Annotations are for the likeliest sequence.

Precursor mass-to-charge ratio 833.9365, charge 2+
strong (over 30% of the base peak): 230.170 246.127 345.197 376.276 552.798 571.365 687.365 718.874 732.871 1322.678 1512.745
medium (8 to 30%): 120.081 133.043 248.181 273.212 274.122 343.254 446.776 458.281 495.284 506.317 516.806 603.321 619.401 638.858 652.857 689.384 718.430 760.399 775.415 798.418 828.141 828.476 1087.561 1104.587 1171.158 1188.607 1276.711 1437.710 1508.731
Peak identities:
mz,ion
1322.68,y(11)
345.20,b(1)
458.28,b(2)
571.37,b(3)
718.43,b(4)
495.28,b(6)^2
1104.59,b(7)
552.80,b(7)^2
603.32,b(8)^2
652.86,b(9)^2
732.87,b(10)^2
1087.56,b(7)-17
1188.61,b(8)-17
246.13,internal C[Carbamidomethyl]L-28
274.12,internal C[Carbamidomethyl]L
120.08,F immonium
133.04,C(cam) immonium
230.17,whole tag
First choice: [TMT6plex]-DLLFRDDTVC[Carbamidomethyl]LA, 0.99
Modifications: a TMT 6/10/11-plex tag on the N-terminus and carbamidomethylation on C10
Theoretical neutral mass: 1665.8599 Da
Precursor mass error: -0.9 ppm
Intensity explained: 58%
Bond coverage: 9 of 11
From protein: Serotransferrin (TF, P02787)
Location: 647-658
Cleavage: one end was not made by the enzyme
Order not shown by the fragments: R5-D6, L11-A12

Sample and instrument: The biological material was derived from Homo sapiens. The sample was digested using trypsin. Instrument: Q Exactive; fragmentation: HCD.